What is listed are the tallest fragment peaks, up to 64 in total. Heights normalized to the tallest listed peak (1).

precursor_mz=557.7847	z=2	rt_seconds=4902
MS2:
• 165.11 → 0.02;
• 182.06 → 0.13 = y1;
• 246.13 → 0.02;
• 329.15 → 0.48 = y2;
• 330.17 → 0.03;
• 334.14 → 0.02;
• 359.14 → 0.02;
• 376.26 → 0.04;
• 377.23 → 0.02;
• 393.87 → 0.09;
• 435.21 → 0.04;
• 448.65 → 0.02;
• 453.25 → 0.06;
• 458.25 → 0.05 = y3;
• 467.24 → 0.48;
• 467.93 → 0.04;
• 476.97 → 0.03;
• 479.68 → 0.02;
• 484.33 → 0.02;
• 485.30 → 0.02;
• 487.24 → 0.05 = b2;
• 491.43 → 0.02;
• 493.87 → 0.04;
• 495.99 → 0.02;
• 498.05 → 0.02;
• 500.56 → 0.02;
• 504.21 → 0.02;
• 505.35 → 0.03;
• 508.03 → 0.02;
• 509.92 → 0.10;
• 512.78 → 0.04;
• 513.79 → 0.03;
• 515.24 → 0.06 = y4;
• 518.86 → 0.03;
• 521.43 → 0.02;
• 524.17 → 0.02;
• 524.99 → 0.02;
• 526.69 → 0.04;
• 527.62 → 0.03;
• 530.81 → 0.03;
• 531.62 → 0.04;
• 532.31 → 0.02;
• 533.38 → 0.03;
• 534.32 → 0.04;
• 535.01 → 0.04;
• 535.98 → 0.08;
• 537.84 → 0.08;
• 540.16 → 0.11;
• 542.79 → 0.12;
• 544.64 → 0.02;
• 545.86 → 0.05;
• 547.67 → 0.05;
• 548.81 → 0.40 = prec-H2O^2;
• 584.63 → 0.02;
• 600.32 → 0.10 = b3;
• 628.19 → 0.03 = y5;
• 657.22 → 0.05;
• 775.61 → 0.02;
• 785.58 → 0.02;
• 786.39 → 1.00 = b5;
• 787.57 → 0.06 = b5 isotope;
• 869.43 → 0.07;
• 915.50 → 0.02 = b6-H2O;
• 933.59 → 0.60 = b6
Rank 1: [+229.1629]-EQLGEFY (0.99)
Chemical formula: C49[13C]4H76N9[15N]O16
Calculated mass: 1113.5545 Da
Bond coverage: 5 of 6
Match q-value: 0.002
Residues the ladder does not order: E1-Q2

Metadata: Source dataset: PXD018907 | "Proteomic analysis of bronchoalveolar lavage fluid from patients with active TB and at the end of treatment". Taxonomy: Homo sapiens. Digestion protease: trypsin. The instrument was Orbitrap Fusion Lumos, and the fragmentation method was CID. Fragment masses are of low resolution, good to about 0.5 m/z.